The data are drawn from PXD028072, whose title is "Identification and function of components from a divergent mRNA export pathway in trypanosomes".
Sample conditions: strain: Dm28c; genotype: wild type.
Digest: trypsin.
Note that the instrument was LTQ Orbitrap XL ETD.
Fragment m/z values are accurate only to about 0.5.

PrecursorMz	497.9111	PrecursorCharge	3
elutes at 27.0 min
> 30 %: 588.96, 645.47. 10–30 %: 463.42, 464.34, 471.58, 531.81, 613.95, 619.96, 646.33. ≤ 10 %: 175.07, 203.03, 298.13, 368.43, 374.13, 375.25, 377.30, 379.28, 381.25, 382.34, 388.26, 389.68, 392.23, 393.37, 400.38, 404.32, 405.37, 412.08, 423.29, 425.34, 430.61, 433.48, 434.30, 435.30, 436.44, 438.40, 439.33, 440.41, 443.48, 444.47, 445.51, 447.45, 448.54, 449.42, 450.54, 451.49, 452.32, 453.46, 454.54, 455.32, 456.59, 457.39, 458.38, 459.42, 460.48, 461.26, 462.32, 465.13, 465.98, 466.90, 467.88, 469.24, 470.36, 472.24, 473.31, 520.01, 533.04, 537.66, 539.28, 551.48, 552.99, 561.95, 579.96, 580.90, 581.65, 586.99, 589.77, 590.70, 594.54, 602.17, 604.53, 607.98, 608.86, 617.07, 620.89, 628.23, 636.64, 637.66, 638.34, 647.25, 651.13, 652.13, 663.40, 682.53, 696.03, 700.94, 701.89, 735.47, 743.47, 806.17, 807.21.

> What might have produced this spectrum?
TTLNFHDRDTSGK
Probability: 99%
Other possibilities: none found

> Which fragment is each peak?
b2 at 203.03 | y4 at 392.23 | y4 isotope at 393.37 | y11+++ or b11+++ at 430.61 | y9++ at 531.81 | y10++ at 588.96 | y11++ at 645.47 | y6 at 663.40 | y12++ at 696.03

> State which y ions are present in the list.
y4, y6, y9, y10, y11 and y12.

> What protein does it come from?
Flagellar attachment zone protein 1 (TCDM_07343, V5BAB9), residues 379 to 391.